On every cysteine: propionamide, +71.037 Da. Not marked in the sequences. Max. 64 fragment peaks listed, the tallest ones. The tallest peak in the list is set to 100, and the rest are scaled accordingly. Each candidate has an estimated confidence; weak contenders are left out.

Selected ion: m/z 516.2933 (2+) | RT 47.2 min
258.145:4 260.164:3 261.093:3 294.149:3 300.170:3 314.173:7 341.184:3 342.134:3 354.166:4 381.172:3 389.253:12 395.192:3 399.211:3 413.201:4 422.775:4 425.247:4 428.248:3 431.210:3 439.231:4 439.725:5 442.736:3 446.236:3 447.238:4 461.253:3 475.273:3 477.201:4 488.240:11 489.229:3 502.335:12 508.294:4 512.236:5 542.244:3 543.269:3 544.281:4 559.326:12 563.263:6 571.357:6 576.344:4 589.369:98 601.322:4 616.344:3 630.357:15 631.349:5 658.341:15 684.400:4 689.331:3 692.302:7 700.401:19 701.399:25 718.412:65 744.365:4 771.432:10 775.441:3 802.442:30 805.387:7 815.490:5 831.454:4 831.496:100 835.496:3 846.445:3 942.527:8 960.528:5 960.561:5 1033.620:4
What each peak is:
314.173  b3
389.253  y3
502.335  y4
512.236  b5-H2O
571.357  y5-H2O
589.369  y5
700.401  y6-H2O
718.412  y6
831.496  y7
942.527  y8-H2O
960.528  y8
Interpretation: AELESLTLR
Posterior probability: 99%
Modifications: none; Elemental formula: C44H78N12O16; Theoretical neutral mass: 1030.5659 Da; Error: +6.0 ppm; Intensity explained: 54%; Observed mass: 1030.572 Da

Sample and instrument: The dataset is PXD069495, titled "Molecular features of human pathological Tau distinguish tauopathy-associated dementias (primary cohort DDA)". Taxon: Homo sapiens. Recorded for this sample: material: cerebral cortex; clinical group: Alzheimer disease; extract: sarkosyl-insoluble fraction. Cleaved with trypsin. The measurements were made on timsTOF Pro.